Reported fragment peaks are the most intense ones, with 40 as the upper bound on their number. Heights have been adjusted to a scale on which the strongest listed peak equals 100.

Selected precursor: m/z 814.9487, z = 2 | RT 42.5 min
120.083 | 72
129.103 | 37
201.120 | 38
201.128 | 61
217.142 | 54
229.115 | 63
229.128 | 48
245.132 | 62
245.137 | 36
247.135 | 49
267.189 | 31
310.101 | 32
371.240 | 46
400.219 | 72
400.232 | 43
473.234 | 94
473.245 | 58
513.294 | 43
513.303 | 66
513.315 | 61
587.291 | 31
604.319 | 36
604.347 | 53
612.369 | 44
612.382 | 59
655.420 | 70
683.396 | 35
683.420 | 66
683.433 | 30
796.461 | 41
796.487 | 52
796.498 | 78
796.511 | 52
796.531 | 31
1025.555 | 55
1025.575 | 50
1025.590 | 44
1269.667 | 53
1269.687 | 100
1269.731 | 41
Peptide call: GKVDIVAINDPFIDL, 0.99
Mods: none
Calculated monoisotopic mass: 1627.8821 Da
Mass error: +0.4 ppm
Bond coverage: 7 of 14
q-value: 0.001
Taxon: Homo sapiens
Measured neutral mass: 1627.883 Da
Fragment annotation: 1269.69 (b12) | 796.50 (b8) | 120.08 (F immonium) | 400.22 (b4) | 683.42 (b7) | 513.30 (b5) | 229.12 (y2-H2O) | 1025.56 (b10) | 612.37 (b6) | 513.29 (b10++)

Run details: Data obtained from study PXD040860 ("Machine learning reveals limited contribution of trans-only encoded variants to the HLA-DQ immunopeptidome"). The sample material stems from Homo sapiens. Conditions of this sample: run type: fraction series; strain: IHW09063; material: HLA-homozygous B lymphoblastoid cells; medium: RPMI with 15% fetal bovine serum and sodium pyruvate; extract: HLA-DQ-bound peptides (SPVL3 antibody affinity eluate); fraction: RP-HPLC fraction 26. Sample preparation did not include digestion with a protease. Data were collected on TripleTOF 5600.